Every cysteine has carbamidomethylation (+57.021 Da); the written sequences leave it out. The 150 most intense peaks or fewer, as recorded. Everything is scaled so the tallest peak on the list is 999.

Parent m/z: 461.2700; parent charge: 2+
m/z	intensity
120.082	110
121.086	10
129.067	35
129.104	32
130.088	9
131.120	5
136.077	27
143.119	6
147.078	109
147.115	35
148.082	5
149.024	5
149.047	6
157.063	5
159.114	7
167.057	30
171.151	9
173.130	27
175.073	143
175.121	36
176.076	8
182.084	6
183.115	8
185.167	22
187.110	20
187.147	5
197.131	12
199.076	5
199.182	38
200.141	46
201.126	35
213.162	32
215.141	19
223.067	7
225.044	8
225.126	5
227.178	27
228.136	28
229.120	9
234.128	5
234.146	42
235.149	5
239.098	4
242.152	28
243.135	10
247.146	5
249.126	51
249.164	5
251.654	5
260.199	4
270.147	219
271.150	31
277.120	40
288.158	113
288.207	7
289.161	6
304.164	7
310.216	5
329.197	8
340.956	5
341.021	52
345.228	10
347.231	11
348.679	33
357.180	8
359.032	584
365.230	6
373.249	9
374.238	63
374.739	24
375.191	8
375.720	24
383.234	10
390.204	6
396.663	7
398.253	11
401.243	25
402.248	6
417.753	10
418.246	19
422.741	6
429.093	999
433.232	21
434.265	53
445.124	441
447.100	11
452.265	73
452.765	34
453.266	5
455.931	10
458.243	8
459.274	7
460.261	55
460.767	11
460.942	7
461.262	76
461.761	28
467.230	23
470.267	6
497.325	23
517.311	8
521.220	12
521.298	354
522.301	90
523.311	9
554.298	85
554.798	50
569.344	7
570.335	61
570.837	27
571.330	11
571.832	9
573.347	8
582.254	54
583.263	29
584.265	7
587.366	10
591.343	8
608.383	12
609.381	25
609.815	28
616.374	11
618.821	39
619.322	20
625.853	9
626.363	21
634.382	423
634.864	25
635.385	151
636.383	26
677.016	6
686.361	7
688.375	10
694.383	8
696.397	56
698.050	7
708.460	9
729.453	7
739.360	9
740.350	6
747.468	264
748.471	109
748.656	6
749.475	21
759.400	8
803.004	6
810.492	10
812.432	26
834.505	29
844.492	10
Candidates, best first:
- SSLLSSLSK | firm
Molecular formula: C39H72N10O15
Matched intensity: 39%
Cleavages seen: 8 of 8
Protein match: Gasdermin-A (GSDMA, Q96QA5)
Protein positions: 280-288
Taxon: Homo sapiens
Order not fixed by the main ion series: none
Fragment matches:
y1 +K	147.12
y2 +S	234.15
y3 +L	347.23
y4 +S	434.27
y5 +S	521.30
y6 +L	634.38
y7 +L	747.47
y7^2	374.24
y8 +S	834.51
y8^2	417.75
b2 +SS	175.07
b3 +L	288.16
b4 +L	401.24
y1-18	129.10
y1-17	130.09
y6-18	616.37
y7-18	729.45
y7-18^2	365.23
b2-18	157.06
b3-18	270.15
b4-18	383.23
b5-18	470.27
a2	147.08
a4	373.25
parent-18^2	452.27
int. SSLS	375.19
a2 isotope	148.08
b2 isotope	176.08
y2 isotope	235.15
b3-18 isotope	271.15
b3 isotope	289.16
y7^2 isotope	374.74
b4 isotope	402.25
parent-18^2 isotope	452.77
parent-18^2 2nd isotope	453.27
y5 isotope	522.30
y6 isotope	635.39
y6 2nd isotope	636.38
y7 isotope	748.47
y7 2nd isotope	749.48

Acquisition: Taxonomy: Homo sapiens. The data were collected using HCD fragmentation.